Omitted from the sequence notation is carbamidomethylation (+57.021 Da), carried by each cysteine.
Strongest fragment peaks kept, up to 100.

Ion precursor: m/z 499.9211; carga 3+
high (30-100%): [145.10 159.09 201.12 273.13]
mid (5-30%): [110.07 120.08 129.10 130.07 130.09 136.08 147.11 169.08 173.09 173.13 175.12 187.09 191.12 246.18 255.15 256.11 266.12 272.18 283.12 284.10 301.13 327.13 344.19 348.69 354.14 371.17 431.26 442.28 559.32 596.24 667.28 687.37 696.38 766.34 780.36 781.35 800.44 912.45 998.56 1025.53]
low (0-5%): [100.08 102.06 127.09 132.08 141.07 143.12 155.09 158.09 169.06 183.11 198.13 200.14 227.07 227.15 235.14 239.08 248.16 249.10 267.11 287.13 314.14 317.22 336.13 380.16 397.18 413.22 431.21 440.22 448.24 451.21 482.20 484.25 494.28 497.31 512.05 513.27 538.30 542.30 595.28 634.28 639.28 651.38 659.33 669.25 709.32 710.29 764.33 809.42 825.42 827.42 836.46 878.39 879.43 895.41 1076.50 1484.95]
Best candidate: TANWLSEHQNAVK, 99%
PTMs: none; Molecular formula: C65H100N20O21; Calculated mass: 1496.7372 Da; Bonds covered: 11 of 12; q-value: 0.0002; From protein: Uncharacterized protein (TPE_1237, S5ZMA8); Location: 40-52; Order taken from the database: T1-A2
Ion assignments: y1 +K = 147.11 | y2 +V = 246.18 | y3 +A = 317.22 | y4 +N = 431.26 | y5 +Q = 559.32 | y6 +H = 696.38 | y6++ = 348.69 | y7 +E = 825.42 | y7++ = 413.22 | y8 +S = 912.45 | y9 +L = 1025.53 | y9++ = 513.27 | b2 +TA = 173.09 | b3 +N = 287.13 | y1-H2O = 129.10 | y1-NH3 = 130.09 | y5-NH3 = 542.30 | a2 = 145.10 | internal-QNA = 314.14 | internal-SEH-H2O = 336.13 | internal-SEH = 354.14 | internal-HQN = 380.16 | internal-HQNA = 451.21 | internal-SEHQ = 482.20 | E immonium = 102.06 | H immonium = 110.07 | W immonium = 159.09

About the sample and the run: The sample: organism: Treponema pedis; material: cell pellet. Digestion enzyme: trypsin. The instrument was Q Exactive.